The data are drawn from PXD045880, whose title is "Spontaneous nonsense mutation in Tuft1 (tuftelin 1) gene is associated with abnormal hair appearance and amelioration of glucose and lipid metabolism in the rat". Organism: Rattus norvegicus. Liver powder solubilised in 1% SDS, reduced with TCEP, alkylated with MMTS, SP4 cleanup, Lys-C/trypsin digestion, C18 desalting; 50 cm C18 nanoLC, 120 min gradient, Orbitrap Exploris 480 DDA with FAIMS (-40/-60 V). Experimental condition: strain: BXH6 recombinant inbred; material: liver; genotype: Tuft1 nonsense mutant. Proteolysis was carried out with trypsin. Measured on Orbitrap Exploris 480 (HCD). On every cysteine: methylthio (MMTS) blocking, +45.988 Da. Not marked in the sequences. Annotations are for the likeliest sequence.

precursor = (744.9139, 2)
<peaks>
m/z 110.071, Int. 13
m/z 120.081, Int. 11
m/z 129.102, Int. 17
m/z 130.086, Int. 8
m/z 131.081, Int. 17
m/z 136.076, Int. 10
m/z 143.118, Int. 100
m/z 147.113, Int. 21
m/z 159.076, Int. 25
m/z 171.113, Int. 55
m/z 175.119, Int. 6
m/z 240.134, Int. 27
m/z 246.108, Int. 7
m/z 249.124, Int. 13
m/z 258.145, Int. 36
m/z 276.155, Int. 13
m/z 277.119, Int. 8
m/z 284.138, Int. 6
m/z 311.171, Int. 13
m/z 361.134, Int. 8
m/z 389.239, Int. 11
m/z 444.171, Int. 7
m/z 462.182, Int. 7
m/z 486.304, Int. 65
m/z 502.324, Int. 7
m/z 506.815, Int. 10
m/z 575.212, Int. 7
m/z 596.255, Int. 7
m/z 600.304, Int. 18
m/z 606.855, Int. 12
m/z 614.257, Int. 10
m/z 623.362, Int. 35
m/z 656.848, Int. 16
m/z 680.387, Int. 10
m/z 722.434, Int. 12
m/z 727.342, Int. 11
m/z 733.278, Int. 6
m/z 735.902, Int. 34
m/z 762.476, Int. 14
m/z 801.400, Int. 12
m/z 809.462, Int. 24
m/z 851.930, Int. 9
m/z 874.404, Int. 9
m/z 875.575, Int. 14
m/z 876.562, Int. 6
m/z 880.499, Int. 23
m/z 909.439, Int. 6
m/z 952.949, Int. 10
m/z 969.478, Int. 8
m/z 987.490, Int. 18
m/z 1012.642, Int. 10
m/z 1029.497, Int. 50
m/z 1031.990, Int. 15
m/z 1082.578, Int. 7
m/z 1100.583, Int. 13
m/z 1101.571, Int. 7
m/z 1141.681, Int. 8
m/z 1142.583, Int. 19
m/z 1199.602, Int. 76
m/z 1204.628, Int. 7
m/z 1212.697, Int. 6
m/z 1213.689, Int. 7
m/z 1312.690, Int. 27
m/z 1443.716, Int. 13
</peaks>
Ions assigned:
y1 +K 147.113
y2 +E 276.155
y3 +L 389.239
y4 +L 502.324
y6 +FL 762.476
y8^2+ +HI 506.815
y10 +AE 1212.697
y10^2+ 606.855
y11^2+ +F 680.387
b2 +EF 277.119
b5 +AEH 614.257
b6 +I 727.342
b7 +F 874.404
b8 +L 987.490
b9 +L 1100.583
y1-H2O 129.102
y1-NH3 130.086
y2-H2O 258.145
b5-H2O 596.255
b8-H2O 969.478
b9-H2O 1082.578
a2 249.124
prec-H2O^2+ 735.902
imm H 110.071
imm F 120.081
Call: EFAEHIFLLLEK - almost certain, 99%
Modifications: none
Chemical formula: C72H109N15O19
Precursor error: +7.3 ppm
Intensity explained: 29%
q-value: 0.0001
Species: Rattus norvegicus
Observed mass: 1487.813 Da